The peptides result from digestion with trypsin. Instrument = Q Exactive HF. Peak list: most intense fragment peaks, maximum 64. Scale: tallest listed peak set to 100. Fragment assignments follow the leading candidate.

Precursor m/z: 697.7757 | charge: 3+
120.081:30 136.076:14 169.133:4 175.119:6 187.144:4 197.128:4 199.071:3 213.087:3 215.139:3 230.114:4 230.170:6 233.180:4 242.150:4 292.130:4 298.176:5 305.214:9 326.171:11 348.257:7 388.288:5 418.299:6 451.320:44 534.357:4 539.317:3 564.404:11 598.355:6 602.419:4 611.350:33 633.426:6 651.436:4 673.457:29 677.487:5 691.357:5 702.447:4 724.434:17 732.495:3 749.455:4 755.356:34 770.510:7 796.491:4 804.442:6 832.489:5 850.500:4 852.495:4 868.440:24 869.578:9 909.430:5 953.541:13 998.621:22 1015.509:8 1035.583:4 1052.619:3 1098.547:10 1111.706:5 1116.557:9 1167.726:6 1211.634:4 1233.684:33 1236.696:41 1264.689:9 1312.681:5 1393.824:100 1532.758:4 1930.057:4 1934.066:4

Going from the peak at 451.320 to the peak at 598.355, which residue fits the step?
The match is methionine (M) with oxidation: gap 147.035, residue mass 147.035.

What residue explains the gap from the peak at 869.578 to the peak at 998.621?
The gap is 129.043, which matches glutamate (E), residue mass 129.043.

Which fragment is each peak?
intact tag 305.214, b1 418.299, y1 451.320, y2-CH4SO 534.357, y2 598.355, b3 602.419, y3-CH4SO 633.426, b4 673.457, y4-CH4SO 732.495, b5 770.510, y4 796.491, b6 869.578, b7 998.621, b8 1111.706

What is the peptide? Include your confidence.
(+304.21)-ILAAPVELALVVM(+15.99)K(+304.21)
Match probability: 99%

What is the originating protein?
UDP-glucose:glycoprotein glucosyltransferase 1 (Uggt1, Q9JLA3), residues 334 to 347 (other genes whose proteins hold it: 1).